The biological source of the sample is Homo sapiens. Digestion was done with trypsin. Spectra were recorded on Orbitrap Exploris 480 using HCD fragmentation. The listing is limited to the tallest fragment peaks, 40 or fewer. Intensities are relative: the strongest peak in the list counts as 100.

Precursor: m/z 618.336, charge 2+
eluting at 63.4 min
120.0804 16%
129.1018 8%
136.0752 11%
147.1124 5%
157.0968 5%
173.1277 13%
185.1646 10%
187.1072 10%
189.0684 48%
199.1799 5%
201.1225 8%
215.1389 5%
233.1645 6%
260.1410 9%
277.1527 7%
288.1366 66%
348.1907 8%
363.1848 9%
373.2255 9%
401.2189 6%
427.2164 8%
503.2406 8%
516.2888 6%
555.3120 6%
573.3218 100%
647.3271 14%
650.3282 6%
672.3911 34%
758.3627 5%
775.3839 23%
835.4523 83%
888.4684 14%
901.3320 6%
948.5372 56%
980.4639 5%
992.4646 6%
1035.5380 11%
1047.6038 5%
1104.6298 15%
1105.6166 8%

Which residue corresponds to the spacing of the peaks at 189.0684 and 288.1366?
Subtraction gives 99.0682, which matches the residue mass of valine (V) (99.0684).

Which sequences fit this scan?
MGVIYVPLTDK - confident, 99%

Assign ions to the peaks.
y1-H2O at 129.1018; imm(Y) at 136.0752; y1 at 147.1124; internal-GV at 157.0968; b2 at 189.0684; internal-LT at 215.1389; a3 at 260.1410; internal-IY at 277.1527; b3 at 288.1366; y3 at 363.1848; a4 at 373.2255; b4 at 401.2189; internal-PLTD at 427.2164; y5-H2O at 555.3120; y5 at 573.3218; y6 at 672.3911; y7 at 835.4523; y8 at 948.5372; y9 at 1047.6038; y10 at 1104.6298

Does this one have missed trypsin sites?
No missed cleavages.

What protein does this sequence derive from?
Protein-L-isoaspartate(D-aspartate) O-methyltransferase (PCMT1, P22061), residues 209 to 219.